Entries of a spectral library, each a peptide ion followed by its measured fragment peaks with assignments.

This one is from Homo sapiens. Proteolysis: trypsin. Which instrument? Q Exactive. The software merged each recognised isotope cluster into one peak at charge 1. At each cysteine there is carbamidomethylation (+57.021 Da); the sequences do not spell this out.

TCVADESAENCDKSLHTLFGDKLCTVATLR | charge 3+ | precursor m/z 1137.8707
234.090; 0.14 [a2]
262.085; 1.00 [b2]
270.144; 0.42
282.181; 0.18
331.140; 0.05
361.153; 0.43 [b3]
366.139; 0.67
391.193; 0.04
432.189; 0.12 [b4]
537.339; 0.04
547.219; 0.10 [b5]
555.278; 0.09
561.300; 0.13
658.253; 0.07 [b6-18]
820.436; 0.12 [y7]
933.524; 0.15 [y8]
1061.611; 0.23 [y9]
1176.638; 0.06 [y10]
1233.659; 0.26 [y11]
1289.637; 0.06 [y22(2+)]
1325.658; 0.07
1368.674; 0.05 [y24(2+)]
1380.726; 0.27 [y12]
1463.697; 0.15
1491.210; 0.07
1493.809; 0.07 [y13]
1526.225; 0.08 [y27(2+)]
1575.764; 0.07 [y28(2+)]
1579.736; 0.16
1594.859; 0.09 [y14]
1680.723; 0.06
1737.785; 0.12
1783.851; 0.09
1801.840; 0.06
1802.862; 0.08
1808.830; 0.04
1947.913; 0.19
2018.966; 0.28
2060.136; 0.21 [y18]
2449.254; 0.11
Assignment confidence: 0.99

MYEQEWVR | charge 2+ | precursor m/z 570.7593
84.045; 0.28 [immonium E-18]
84.081; 0.39
86.097; 0.55
87.056; 0.08
101.071; 0.17 [immonium Q]
102.055; 0.14 [immonium E]
104.053; 0.68 [immonium M]
110.071; 0.22
116.017; 0.09
119.081; 0.18
120.081; 0.34
129.102; 0.43
130.086; 0.14
133.043; 0.23
136.076; 0.48 [immonium Y]
147.112; 0.19
175.119; 0.36 [y1]
178.065; 0.18
195.076; 0.07
212.103; 0.16
222.095; 0.30
230.113; 0.14
255.145; 0.23
265.118; 0.07
267.116; 1.00 [a2]
272.172; 0.09
274.187; 0.08 [y2]
295.110; 0.16 [b2]
307.142; 0.07
356.194; 0.08
460.268; 0.13 [y3]
527.328; 0.13
588.347; 0.10
589.307; 0.12 [y4]
717.375; 0.33 [y5]
819.442; 0.13
828.401; 0.10 [y6-18]
846.409; 0.56 [y6]
1009.472; 0.28 [y7]
1240.681; 0.16
Assignment confidence: 0.99